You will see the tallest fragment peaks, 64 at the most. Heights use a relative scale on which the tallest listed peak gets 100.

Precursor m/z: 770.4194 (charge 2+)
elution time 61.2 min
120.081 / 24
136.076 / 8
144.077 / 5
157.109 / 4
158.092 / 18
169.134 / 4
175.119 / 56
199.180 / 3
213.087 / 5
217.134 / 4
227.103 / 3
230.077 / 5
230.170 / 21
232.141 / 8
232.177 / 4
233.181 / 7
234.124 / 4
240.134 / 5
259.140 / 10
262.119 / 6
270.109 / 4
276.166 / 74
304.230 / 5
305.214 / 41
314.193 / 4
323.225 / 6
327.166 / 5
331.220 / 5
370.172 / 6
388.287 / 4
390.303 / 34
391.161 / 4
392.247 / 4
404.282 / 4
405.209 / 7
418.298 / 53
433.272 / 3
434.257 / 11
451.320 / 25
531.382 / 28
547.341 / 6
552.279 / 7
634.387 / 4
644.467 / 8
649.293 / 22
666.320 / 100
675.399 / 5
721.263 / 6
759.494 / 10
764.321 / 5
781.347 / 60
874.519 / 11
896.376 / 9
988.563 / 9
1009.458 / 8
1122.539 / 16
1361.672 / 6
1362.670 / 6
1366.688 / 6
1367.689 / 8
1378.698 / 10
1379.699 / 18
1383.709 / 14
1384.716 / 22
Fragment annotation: 666.320 (y5); 276.166 (y2); 781.347 (y6); 175.119 (y1); 418.298 (b1); 305.214 (intact tag); 390.303 (a1); 531.382 (b2); 120.081 (imm(F)); 649.293 (y5-NH3); 158.092 (y1-NH3); 1122.539 (y9); 874.519 (b5); 759.494 (b4); 259.140 (y2-NH3); 896.376 (y7); 988.563 (b6); 644.467 (b3); 1009.458 (y8); 552.279 (y4); 405.209 (y3); 262.119 (int NF); 764.321 (y6-NH3); 230.077 (int DN); 157.109 (y1-H2O); 234.124 (int NF-CO); 391.161 (int NFE)
Match: (tmtpro)-ILLDDNFETR - 99%
Precursor error: -1.5 ppm; Explained intensity: 70%; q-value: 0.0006; Observed mass: 1538.824 Da; Order not shown by the fragments: none

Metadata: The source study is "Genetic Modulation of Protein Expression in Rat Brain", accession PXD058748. The sample was obtained from Rattus norvegicus. Sample conditions: material: whole brain. Protein cleavage by trypsin. How were the spectra acquired? On Orbitrap Fusion, using HCD.